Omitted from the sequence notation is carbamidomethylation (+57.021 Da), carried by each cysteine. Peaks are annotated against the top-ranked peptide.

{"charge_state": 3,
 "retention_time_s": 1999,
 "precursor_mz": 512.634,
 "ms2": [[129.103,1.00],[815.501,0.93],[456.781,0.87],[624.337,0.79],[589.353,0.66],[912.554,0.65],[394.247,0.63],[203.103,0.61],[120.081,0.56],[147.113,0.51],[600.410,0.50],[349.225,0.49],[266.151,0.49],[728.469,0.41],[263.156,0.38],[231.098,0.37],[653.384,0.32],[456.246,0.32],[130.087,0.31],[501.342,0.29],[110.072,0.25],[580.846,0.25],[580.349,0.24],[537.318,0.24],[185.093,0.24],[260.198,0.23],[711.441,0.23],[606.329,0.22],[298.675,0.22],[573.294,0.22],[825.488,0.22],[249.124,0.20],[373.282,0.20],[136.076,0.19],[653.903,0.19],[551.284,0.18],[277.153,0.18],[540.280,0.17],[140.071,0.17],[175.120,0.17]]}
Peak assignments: 129.10: y1-H2O+, 130.09: y1-NH3+, 147.11: y1+, 185.09: int PS, 203.10: a2+, 231.10: b2+, 260.20: y2+, 266.15: int PPA, 277.15: b5++, 373.28: y3+, 394.25: int KPPA, 456.25: b4+, 456.78: y8++, 501.34: y4+, 540.28: int PSQVQ, 580.35: y11-H2O++, 580.85: y11-H2O++ iso1, 589.35: y11++, 600.41: y5+, 606.33: b6-H2O+, 624.34: b6+, 711.44: y6-NH3+, 728.47: y6+, 815.50: y7+, 912.55: y8+
Peptide: TEKPPAPSQVQLIK
Posterior probability: 0.99
Modified residues: none | Monoisotopic mass: 1534.8719 Da | Cleavages seen: 12 of 13 | Source protein: Host cell factor 2 (HCFC2, Q9Y5Z7) | Protein's organism: Homo sapiens

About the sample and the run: This sample is of Homo sapiens origin. Fragmentation method: HCD.